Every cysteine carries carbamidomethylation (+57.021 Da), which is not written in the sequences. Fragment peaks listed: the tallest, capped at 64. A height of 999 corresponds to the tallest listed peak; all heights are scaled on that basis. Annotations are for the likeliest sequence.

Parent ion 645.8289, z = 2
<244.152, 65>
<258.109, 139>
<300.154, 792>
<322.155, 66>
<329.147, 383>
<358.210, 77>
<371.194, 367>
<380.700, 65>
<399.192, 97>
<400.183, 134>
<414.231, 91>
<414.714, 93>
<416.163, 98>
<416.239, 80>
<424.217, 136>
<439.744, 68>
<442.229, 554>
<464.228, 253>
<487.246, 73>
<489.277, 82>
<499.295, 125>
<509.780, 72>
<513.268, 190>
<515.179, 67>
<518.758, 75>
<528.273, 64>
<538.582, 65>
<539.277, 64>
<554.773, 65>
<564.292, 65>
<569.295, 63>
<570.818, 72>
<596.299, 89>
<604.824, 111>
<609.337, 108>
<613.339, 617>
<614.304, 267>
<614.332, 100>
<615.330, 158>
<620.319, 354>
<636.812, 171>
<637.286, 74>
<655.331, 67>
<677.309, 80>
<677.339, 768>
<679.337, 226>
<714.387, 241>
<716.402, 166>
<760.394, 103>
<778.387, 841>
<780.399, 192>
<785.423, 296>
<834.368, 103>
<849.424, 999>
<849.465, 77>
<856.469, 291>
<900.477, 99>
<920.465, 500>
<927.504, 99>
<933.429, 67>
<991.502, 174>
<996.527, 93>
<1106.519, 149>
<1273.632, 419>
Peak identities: internal DAA (258.11), b3+ (300.15), y2+ (322.16), internal DAAA (329.15), b4+ (371.19), a5+ (414.23), b5-H2O+ (424.22), b5+ (442.23), y4+ (464.23), y11-H2O++ (487.25), y5-CH4SO+ (499.30), b6+ (513.27), b7-H2O+ (596.30), y7-CH4SO+ (613.34), b7+ (614.30), y6+ (620.32), p-H2O++ (636.81), y7+ (677.34), y8-CH4SO+ (714.39), y8+ (778.39), y9-CH4SO+ (785.42), y9+ (849.42), y10+ (920.47), y11-CH4SO+ (927.50), y11+ (991.50), y12+ (1106.52)
Proposed peptides:
1. ALDAAATGGVAAM(ox)R: very strong, 99%
Calculated mass: 1289.6398 Da; Error: +2.7 ppm; Cleavages seen: 9 of 13; Protein's organism: Brucella abortus; Measured neutral mass: 1289.643 Da

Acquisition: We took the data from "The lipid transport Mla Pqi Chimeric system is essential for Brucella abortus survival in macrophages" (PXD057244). The sample originates from Brucella abortus. Conditions of this sample: material: cell lysate; extract: Strep-tag affinity pull-down of MpcA (MagStrep XT beads). Protease used: trypsin. Measurements were performed with timsTOF Pro as the instrument.